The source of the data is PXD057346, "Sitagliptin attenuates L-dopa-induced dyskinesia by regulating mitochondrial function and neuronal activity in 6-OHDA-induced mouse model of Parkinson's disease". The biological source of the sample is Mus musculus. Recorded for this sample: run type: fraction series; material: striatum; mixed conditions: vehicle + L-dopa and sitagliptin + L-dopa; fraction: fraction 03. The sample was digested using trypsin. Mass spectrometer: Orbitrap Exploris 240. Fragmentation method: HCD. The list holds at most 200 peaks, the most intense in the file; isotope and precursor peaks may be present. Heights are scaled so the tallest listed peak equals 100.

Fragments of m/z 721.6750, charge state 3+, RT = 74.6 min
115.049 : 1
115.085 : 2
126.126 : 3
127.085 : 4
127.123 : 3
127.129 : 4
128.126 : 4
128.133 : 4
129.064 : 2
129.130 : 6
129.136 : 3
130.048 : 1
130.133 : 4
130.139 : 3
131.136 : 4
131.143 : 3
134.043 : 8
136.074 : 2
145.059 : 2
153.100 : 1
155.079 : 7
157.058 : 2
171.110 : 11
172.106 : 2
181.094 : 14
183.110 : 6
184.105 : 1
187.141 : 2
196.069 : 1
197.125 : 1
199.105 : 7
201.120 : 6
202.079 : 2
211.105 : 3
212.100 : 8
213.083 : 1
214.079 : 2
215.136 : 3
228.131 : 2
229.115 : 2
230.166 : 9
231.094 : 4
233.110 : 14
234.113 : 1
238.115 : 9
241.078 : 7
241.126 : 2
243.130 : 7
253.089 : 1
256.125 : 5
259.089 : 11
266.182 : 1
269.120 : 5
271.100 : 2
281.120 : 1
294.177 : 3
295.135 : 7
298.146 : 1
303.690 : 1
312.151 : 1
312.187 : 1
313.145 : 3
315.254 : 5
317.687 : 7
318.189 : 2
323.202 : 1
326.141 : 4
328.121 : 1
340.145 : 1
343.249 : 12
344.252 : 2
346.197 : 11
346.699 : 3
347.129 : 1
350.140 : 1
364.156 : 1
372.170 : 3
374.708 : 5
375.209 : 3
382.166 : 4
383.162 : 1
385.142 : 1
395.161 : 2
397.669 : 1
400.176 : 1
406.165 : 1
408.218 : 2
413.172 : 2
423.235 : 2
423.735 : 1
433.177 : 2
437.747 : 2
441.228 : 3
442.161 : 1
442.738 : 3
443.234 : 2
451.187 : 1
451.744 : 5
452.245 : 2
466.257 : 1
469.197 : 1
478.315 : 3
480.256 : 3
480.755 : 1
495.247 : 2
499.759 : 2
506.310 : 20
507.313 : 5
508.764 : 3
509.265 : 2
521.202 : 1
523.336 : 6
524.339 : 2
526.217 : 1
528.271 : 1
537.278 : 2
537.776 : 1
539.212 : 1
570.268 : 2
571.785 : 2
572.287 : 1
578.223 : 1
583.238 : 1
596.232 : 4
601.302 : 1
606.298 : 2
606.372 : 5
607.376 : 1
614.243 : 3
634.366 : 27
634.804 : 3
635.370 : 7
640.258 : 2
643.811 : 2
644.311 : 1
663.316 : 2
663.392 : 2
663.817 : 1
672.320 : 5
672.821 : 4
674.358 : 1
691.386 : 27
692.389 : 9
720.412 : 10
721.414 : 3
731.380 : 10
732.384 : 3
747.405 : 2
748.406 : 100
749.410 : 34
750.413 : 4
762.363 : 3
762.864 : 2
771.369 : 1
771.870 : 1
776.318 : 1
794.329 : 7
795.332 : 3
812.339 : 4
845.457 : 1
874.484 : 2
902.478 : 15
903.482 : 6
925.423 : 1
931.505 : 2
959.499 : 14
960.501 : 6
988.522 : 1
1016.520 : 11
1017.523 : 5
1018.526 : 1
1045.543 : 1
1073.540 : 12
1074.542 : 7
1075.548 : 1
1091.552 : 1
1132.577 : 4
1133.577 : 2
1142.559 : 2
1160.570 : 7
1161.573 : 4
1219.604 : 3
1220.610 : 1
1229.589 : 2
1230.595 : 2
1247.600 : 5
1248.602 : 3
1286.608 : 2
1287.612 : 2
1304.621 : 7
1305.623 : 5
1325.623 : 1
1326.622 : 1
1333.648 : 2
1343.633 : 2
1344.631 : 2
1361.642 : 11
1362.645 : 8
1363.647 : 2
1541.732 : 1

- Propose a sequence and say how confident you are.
  1. (tmt)-LYQGGPGGGGSSGGPTIEEVD 99%

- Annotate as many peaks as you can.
    748.406 b5
  749.410 b5 iso1
  634.366 b3
  691.386 b4
  506.310 b2
  902.478 b7
  181.094 int PT-H2O
  959.499 b8
  233.110 y2
  343.249 b1
  1073.540 b10
  1361.642 b14
  1016.520 b9
  171.110 int PT-CO
  259.089 int EE
  720.412 a5
  731.380 b5-NH3
  238.115 int GPT-H2O
  692.389 b4 iso1
  230.166 tag ion
  212.100 int GGP
  134.043 y1
  1362.645 b14 iso1
  199.105 int PT
  1304.621 b13
  155.079 int GP
  635.370 b3 iso1
  241.078 int EE-H2O
  1160.570 b11
  1074.542 b10 iso1
  243.130 int IE
  903.482 b7 iso1
  960.501 b8 iso1
  129.130 reporter ion
  201.120 int EV-CO
  269.120 int GGPG
  1247.600 b12
  315.254 a1
  1305.623 b13 iso1
  606.372 a3
  507.313 b2 iso1
  256.125 int GPT
  1017.523 b9 iso1
  127.085 int GP-CO
  231.094 int EE-CO
  1161.573 b11 iso1
  326.141 int PGGGG
  130.133 reporter ion
  128.126 reporter ion
  131.136 reporter ion
  128.133 reporter ion
  127.129 reporter ion
  750.413 b5 iso2
  1132.577 a11
  129.136 reporter ion
  126.126 reporter ion
  1248.602 b12 iso1
  131.143 reporter ion
  215.136 int TI
  721.414 a5 iso1
  441.228 int PTIE
  732.384 b5-NH3 iso1
  1219.604 a12
  211.105 int EV-H2O
  372.170 int IEE
  130.139 reporter ion
  313.145 int GGPT
  127.123 reporter ion
  478.315 a2
  294.177 int PTI-H2O
  1286.608 b13-H2O
  931.505 a8
  570.268 int PTIEE
  1344.631 b14-H2O iso1
  1229.589 b12-H2O
  1343.633 b14-H2O
  874.484 a7
  663.392 a4
  1333.648 a14
  1133.577 a11 iso1
  344.252 b1 iso1
  1363.647 b14 iso2
  413.172 int PGGGGS
  136.074 imm Y
  1287.612 b13-H2O iso1
  229.115 int EV
  1142.559 b11-H2O
  1230.595 b12-H2O iso1
  187.141 int TI-CO
  145.059 int GS
  202.079 int GGS
  845.457 b6
  674.358 b4-NH3
  115.049 int GG
  234.113 y2 iso1
  1045.543 a10
  1075.548 b10 iso2
  1541.732 b16-H2O
  1220.610 a12 iso1
  607.376 a3 iso1
  197.125 int TI-H2O
  312.187 int PTI
  406.165 int YQGG
  988.522 a9
  1018.526 b9 iso2

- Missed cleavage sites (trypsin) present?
  Zero missed sites.

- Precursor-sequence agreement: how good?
  We calculate m/z 721.6850, so the error is -13.8 ppm.

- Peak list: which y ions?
  y1 and y2.